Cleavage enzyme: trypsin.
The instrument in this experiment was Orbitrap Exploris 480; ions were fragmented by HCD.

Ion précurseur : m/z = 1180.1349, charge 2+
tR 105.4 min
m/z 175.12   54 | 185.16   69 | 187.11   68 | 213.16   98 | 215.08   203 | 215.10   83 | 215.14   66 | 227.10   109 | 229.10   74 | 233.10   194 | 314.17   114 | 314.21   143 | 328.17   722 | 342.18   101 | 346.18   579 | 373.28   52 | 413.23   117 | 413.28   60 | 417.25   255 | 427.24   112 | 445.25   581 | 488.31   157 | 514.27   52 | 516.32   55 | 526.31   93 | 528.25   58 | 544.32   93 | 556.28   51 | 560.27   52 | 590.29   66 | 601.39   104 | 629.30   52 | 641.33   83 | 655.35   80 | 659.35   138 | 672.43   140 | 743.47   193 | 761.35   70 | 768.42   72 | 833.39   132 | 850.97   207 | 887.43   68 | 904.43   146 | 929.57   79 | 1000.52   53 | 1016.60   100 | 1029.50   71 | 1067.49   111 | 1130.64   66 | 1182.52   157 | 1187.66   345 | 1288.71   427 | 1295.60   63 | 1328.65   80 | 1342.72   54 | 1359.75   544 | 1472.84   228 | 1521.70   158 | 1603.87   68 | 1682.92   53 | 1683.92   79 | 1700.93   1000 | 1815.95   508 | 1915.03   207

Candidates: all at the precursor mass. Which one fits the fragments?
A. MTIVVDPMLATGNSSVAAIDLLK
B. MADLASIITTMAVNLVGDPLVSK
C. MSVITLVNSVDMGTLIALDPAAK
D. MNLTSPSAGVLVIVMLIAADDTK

(A)

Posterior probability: 0.99
Annotation:
373.28  y3
488.31  y4
601.39  y5
672.43  y6
743.47  y7
929.57  y9
1016.60  y10
1130.64  y11
1187.66  y12
1288.71  y13
1359.75  y14
1472.84  y15
1603.87  y16
1700.93  y17
850.97  y17^2
1815.95  y18
1915.03  y19
233.10  b2
346.18  b3
445.25  b4
544.32  b5
659.35  b6
887.43  b8
1000.52  b9
1342.72  y14-NH3
1682.92  y17-H2O
215.08  b2-H2O
328.17  b3-H2O
427.24  b4-H2O
526.31  b5-H2O
641.33  b6-H2O
417.25  a4
516.32  a5
185.16  int. IV-CO
187.11  int. SV
213.16  int. IV
215.10  int. VD
215.14  int. TI
229.10  int. PM
314.17  int. VVD
314.21  int. TIV
413.23  int. PMLA
413.28  int. TIVV
514.27  int. PMLAT
1683.92  y17-H2O isotope